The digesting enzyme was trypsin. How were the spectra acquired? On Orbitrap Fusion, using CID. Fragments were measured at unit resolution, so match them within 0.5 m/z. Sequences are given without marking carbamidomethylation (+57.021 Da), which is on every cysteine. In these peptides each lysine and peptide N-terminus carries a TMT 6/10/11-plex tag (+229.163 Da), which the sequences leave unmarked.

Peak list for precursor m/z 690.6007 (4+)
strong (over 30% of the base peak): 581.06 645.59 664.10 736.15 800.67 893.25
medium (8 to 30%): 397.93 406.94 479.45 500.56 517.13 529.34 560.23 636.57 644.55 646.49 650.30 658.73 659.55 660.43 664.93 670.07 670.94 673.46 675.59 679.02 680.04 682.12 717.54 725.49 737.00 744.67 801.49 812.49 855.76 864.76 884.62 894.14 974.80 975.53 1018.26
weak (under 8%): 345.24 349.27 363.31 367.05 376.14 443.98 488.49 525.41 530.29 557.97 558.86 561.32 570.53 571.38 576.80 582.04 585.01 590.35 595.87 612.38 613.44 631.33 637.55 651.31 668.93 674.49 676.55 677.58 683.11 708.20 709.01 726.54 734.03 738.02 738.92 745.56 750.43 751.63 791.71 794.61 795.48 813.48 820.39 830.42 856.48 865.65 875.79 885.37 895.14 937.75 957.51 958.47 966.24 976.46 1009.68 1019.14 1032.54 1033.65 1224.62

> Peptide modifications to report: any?
None to report.

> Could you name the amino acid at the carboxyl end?
Arginine, symbol R.

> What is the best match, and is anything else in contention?
1. HTSGLSYGQESGPDDIKPCPR, 99%

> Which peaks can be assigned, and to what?
y11^2+: 736.15
b10^2+: 645.59
y14^2+: 893.25
y12^2+: 800.67
b9^2+: 581.06
y9^2+: 664.10
b17^3+: 744.67
y13^2+: 864.76
y15^3+: 650.30
y15^2+: 974.80
b6^2+: 406.94
y6^2+: 500.56
b12^2+: 717.54
y16^2+: 1018.26
b6: 812.49
b7: 975.53
y4: 529.34
b5: 725.49
b7 isotope: 976.46
b6 isotope: 813.48
b4: 612.38
b8: 1032.54
b7-18: 957.51
y4 isotope: 530.29
b8 isotope: 1033.65
b7-18 isotope: 958.47

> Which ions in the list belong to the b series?
b4, b5, b6, b7, b8, b9, b10, b12 and b17.

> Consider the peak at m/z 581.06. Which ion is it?
Peak m/z 581.06 -> b9^2+: the first 9 residues (HTSGLSYGQ), charge 2+.

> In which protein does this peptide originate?
Isoform 2 of E3 ubiquitin-protein ligase RNF19B (RNF19B, Q6ZMZ0-2), residues 268 to 288.